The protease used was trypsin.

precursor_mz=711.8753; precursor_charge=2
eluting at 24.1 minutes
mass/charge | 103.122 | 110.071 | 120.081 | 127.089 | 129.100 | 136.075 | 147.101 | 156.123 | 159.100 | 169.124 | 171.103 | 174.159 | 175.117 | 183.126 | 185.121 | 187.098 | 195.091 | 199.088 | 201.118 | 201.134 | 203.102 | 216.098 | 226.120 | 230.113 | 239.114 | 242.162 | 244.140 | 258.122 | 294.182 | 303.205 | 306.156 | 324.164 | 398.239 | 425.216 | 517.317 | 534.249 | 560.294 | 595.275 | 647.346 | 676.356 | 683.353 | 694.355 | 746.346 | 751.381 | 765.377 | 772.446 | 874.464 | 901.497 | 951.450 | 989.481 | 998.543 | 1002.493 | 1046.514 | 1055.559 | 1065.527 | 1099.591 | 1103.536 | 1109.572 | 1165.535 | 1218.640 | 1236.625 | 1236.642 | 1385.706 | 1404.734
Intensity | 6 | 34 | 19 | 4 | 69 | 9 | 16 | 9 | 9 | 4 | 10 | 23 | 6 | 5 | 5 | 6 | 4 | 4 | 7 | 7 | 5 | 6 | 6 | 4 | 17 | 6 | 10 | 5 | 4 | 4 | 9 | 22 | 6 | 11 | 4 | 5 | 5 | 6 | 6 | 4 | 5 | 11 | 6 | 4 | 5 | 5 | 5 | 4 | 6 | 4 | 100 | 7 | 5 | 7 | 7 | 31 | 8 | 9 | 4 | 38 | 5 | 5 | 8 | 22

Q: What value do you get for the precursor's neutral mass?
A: Taking the proton mass 1.00728 off the m/z and then multiplying by 2 gives 1421.736 Da.

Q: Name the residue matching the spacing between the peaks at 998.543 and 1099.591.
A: Here the gap is 101.048, a match for threonine (T) with its residue mass of 101.048.

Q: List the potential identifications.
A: SVHTPEVLWAQR, probability 0.99

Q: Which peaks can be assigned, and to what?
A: 175.12 y1, 560.29 y4, 772.45 y6, 901.50 y7, 998.54 y8, 1099.59 y9, 1236.64 y10, 324.16 b3, 425.22 b4, 1218.64 y10-18, 306.16 b3-18, 110.07 imm. H

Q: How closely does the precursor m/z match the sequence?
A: The calculated m/z comes out at 711.8781, for an error of -3.9 ppm.

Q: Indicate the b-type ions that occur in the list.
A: b3 and b4.

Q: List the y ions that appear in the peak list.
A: y1, y4, y6, y7, y8, y9 and y10.